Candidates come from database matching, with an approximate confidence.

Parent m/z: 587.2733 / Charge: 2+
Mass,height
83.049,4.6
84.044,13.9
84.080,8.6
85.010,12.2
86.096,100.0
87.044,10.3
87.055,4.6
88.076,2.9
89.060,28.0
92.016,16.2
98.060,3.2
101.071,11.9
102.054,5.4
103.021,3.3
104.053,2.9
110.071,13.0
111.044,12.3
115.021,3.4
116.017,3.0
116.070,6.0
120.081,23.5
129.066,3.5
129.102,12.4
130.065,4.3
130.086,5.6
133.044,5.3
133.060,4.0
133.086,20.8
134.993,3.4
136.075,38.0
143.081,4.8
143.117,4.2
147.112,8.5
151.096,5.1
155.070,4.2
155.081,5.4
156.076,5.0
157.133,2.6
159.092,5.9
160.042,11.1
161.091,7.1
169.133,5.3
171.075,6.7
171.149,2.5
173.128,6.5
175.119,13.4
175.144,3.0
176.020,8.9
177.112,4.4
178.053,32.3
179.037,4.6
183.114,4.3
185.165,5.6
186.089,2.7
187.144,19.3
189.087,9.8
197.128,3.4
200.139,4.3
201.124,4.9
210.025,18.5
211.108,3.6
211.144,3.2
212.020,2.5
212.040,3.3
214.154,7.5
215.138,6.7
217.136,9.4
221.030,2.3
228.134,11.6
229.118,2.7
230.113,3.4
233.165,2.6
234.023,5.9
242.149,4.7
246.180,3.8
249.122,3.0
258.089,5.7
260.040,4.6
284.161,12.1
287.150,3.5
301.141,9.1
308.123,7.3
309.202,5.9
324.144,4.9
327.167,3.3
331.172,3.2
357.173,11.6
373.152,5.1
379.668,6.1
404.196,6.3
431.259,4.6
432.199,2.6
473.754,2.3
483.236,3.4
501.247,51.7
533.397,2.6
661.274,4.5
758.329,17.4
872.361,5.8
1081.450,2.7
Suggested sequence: STINPC(cam)PPC(cam)K (prob. 99%)
Modified residues: carbamidomethylation on C6 and carbamidomethylation on C9
Molecular formula: C48H80N14O16S2
Calculated monoisotopic mass: 1172.5318 Da
Precursor mass error: +0.2 ppm
Matched intensity: 31%
Ion assignments: [(84.08, "imm(K-NH3)"), (86.10, "imm(L/I)"), (87.06, "imm(N)"), (129.10, "y(1)-H2O"), (130.09, "y(1)-NH3"), (133.04, "imm(C(cam))"), (147.11, "y(1)"), (161.09, "a(2)"), (171.08, "b(2)-H2O"), (189.09, "b(2)"), (284.16, "b(3)-H2O"), (379.67, "y(6)++"), (404.20, "y(3)"), (483.24, "y(4)-H2O"), (501.25, "y(4)"), (661.27, "y(5)"), (758.33, "y(6)")]

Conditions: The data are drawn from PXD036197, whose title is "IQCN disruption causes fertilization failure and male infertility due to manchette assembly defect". The sample comes from Mus musculus. The study examines how loss of the IQ-motif protein IQCN causes sperm head defects and fertilization failure. Calmodulin was immunoprecipitated from testes of wild-type and Iqcn knockout mice (two per group) and co-precipitated proteins were quantified label-free by LC-MS to find calmodulin-binding proteins altered by IQCN loss. Recorded for this sample: strain: C57BL/6J; material: testis; time: 8 weeks of age; extract: calmodulin immunoprecipitation eluate. The digestion used trypsin. Mass spectrometer: Q Exactive HF. These are deconvoluted peaks, so an ion of higher charge, the precursor included, can appear at its 1+ m/z.